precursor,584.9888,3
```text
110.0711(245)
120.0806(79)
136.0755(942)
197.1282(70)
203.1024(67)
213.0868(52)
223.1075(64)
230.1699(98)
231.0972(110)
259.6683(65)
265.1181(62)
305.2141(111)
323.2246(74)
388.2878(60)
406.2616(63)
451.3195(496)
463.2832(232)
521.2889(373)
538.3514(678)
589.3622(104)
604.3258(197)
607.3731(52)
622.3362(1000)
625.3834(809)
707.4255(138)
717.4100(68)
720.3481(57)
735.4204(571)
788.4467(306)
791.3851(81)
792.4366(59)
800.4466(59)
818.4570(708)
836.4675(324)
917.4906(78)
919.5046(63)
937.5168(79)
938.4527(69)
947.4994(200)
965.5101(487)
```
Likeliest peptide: [TMTpro]-TDTLTEYSSK[TMTpro]
Est. probability: 0.99
Not ruled out: none
Mods: a TMTpro tag on the N-terminus and a TMTpro tag on K10
Calculated monoisotopic mass: 1751.9438 Da
Precursor mass error: +0.4 ppm
Intensity explained: 84%
Bond coverage: 9 of 9
Neutral mass: 1751.945 Da
Residues the ladder does not order: none
Identified fragments: immonium Y at 136.0755 | internal TE-CO at 203.1024 | internal TE-H2O at 213.0868 | internal TE at 231.0972 | cleaved tag at 305.2141 | b1 at 406.2616 | y1 at 451.3195 | b2 at 521.2889 | y2 at 538.3514 | b3-H2O at 604.3258 | y3-H2O at 607.3731 | b3 at 622.3362 | y3 at 625.3834 | a4 at 707.4255 | b4-H2O at 717.4100 | b4 at 735.4204 | y4 at 788.4467 | b5-H2O at 818.4570 | b5 at 836.4675 | y5 at 917.4906 | a6 at 937.5168 | b6-H2O at 947.4994 | b6 at 965.5101

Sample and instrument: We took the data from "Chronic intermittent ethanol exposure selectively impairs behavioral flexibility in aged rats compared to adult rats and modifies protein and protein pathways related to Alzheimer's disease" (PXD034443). The sample material stems from Rattus norvegicus. Sample conditions: material: hippocampus; time: young adult (8 weeks old at start); tmt mix: ethanol gavage and water gavage rats; fraction: 22. Digestion: trypsin. These spectra were measured on Q Exactive HF.